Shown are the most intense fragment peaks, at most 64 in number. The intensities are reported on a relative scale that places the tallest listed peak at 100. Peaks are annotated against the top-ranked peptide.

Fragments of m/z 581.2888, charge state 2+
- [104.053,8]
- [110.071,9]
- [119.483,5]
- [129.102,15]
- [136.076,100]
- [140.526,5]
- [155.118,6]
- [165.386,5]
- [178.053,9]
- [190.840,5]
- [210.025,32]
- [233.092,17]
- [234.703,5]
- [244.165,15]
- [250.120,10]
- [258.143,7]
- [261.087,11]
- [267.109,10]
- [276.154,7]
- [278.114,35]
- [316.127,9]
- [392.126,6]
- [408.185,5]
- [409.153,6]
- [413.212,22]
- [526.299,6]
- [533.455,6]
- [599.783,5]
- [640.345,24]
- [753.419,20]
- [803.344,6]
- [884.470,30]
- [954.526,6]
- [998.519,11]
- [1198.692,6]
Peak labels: y2 (276.154), y3 (413.212), y4 (526.299), y5 (640.345), y6 (753.419), y7 (884.470), y8 (998.519), b2 (278.114), b3 (409.153), y1-H2O (129.102), y2-H2O (258.143), b2-NH3 (261.087), b3-NH3 (392.126), a2 (250.120), internal HE (267.109), imm M (104.053), imm H (110.071), imm Y (136.076)
Interpretation: YNMLNIHEK
Confidence: firm
Bonds covered: 7 of 8; Residues whose order the peaks leave open: E8-K9

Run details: Digest: trypsin. The mass spectrometer used was Q Exactive, with HCD as the fragmentation method.